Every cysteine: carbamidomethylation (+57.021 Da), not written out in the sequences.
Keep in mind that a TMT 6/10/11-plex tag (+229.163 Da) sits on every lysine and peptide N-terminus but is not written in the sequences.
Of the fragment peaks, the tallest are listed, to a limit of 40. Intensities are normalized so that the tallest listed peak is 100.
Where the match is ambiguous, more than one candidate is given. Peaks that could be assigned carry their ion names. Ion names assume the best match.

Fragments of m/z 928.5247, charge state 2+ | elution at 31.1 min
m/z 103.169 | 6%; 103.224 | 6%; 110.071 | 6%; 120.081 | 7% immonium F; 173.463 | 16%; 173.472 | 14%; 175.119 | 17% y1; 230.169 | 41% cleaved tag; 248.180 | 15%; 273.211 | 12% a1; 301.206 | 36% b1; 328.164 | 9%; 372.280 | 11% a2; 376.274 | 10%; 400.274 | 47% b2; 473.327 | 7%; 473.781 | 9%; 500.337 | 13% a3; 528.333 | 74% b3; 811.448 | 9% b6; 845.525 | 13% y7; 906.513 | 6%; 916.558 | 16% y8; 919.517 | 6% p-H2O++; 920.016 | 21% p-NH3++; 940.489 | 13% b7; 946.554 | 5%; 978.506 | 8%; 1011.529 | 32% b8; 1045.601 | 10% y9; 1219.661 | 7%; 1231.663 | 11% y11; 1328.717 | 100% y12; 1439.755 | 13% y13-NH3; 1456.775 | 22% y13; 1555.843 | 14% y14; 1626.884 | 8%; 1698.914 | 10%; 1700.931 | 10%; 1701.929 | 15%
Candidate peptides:
#1 AVQPGEEAPFTVLLR, 99%
Monoisotopic mass: 1855.0406 Da
Mass error: -3.1 ppm
Explained intensity: 76%
Protein: Zinc-binding domain-containing protein (CTHT_0062850, G0SE85)
Residues the ladder does not order: G5-E6, P9-L14

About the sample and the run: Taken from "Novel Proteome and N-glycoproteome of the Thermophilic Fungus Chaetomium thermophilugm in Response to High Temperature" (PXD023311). Sample origin: Thermochaetoides thermophila. Conditions of this sample: strain: CGMCC 3.17990; material: mycelium; medium: CCM medium; time: 3 days growth; temperature: 30, 50 and 55 °C mixed in one TMT set; fraction: 7. Proteolysis was carried out with trypsin. How were the spectra acquired? On Q Exactive Plus, using HCD.